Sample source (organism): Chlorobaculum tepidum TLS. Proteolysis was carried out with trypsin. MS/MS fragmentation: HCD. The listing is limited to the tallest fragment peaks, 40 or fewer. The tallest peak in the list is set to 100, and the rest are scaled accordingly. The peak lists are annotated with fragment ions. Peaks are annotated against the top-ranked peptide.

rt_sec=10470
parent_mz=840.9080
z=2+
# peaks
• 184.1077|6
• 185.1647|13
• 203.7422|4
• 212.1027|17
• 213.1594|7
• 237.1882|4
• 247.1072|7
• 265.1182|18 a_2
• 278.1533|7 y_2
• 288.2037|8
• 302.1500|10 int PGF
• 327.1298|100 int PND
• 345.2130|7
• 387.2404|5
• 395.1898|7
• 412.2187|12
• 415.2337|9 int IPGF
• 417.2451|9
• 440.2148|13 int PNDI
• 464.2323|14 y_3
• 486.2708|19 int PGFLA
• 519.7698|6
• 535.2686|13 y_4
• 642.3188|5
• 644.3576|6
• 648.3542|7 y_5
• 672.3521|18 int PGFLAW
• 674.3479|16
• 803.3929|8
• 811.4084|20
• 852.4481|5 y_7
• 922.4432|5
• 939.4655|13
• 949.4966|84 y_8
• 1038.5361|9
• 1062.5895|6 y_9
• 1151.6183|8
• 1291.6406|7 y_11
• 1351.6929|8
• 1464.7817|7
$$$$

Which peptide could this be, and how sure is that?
{"EYPNDIPGFLAWMK": 0.99}

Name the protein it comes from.
Citrate lyase, subunit2 (CT1088, Q8KDG2), residues 469 to 482.

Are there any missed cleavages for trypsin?
No missed sites.

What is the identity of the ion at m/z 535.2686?
m/z 535.2686 corresponds to y_4, i.e. the last 4 residues (AWMK), charge 1+.

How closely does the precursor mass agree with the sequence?
The calculated value is m/z 840.9082, and the resulting error is -0.2 ppm.